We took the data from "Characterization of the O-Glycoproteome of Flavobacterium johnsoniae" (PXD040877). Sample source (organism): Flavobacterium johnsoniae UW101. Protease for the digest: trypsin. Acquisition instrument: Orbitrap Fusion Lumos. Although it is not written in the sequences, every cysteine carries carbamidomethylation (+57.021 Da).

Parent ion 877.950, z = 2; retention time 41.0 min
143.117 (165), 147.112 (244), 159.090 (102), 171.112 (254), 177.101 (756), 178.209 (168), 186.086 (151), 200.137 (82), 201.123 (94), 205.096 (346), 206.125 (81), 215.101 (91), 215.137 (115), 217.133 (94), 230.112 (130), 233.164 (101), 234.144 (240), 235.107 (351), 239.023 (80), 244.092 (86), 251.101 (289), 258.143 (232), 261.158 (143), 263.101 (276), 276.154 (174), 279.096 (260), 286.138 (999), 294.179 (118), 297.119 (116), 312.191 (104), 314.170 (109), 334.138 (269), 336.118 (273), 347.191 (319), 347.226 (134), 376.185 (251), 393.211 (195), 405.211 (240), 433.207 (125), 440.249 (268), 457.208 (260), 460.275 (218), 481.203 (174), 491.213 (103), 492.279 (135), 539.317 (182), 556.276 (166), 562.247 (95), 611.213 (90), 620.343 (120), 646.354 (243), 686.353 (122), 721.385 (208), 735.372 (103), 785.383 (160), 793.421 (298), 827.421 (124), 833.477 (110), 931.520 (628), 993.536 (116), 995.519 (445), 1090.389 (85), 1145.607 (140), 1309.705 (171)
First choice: VADFIDVPLTQVM[Oxidation]YK - very high
Mods: oxidation on M13 | Elemental formula: C81H127N17O24S | Monoisotopic mass: 1753.8961 Da | Share of listed intensity explained: 46% | Bond coverage: 8 of 14 | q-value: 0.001 | Protein: Agmatine deiminase (Fjoh_3413, A5FED9)
Ions assigned: a2 (143.117), y1 (147.112), b2 (171.112), a3 (258.143), b3 (286.138), internal-PLT-H2O (294.179), internal-PLT (312.191), internal-ADF (334.138), internal-DFI (376.185), y3-CH4SO (393.211), a4 (405.211), b4 (433.207), internal-PLTQ (440.249), y3 (457.208), internal-DFID (491.213), y4-CH4SO (492.279), internal-PLTQV (539.317), y4 (556.276), internal-PLTQVM[Oxidation] (686.353), y6-CH4SO (721.385), y6 (785.383), y8-CH4SO (931.520), y8 (995.519), y10-CH4SO (1145.607)